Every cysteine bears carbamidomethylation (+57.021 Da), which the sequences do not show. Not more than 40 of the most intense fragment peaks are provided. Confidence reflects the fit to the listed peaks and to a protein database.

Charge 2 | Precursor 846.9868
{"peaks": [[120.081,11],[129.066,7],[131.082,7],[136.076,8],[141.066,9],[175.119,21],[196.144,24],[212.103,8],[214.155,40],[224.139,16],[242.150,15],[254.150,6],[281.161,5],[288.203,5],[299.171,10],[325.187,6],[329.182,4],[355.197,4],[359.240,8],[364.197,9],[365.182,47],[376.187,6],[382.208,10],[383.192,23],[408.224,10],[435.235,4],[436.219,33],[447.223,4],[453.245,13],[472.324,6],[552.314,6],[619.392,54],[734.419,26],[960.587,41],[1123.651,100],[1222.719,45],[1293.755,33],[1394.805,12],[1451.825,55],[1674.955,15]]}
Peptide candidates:
1. QLGTAVYLIDFLALR (0.99)
PTMs: none; Share of listed intensity explained: 75%; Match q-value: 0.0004; Protein's organism: Plasmodium falciparum; Neutral mass: 1691.959 Da; Residues whose order the peaks leave open: Q1-L2
Assignments: 175.119 y(1) +R; 288.203 y(2) +L; 359.240 y(3) +A; 472.324 y(4) +L; 619.392 y(5) +F; 734.419 y(6) +D; 960.587 y(8) +LI; 1123.651 y(9) +Y; 1222.719 y(10) +V; 1293.755 y(11) +A; 1394.805 y(12) +T; 1451.825 y(13) +G; 242.150 b(2) +QL; 299.171 b(3) +G; 224.139 b(2)-18; 281.161 b(3)-18; 382.208 b(4)-18; 383.192 b(4)-17; 453.245 b(5)-18; 552.314 b(6)-18; 214.155 a(2); 329.182 GTAV internal; 376.187 IDF internal; 447.223 DFLA internal; 120.081 F immonium; 136.076 Y immonium

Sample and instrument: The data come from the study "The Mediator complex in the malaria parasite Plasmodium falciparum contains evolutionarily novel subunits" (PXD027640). Sample: Plasmodium falciparum 3D7. The peptides come from proteins digested with trypsin. Instrument: Q Exactive.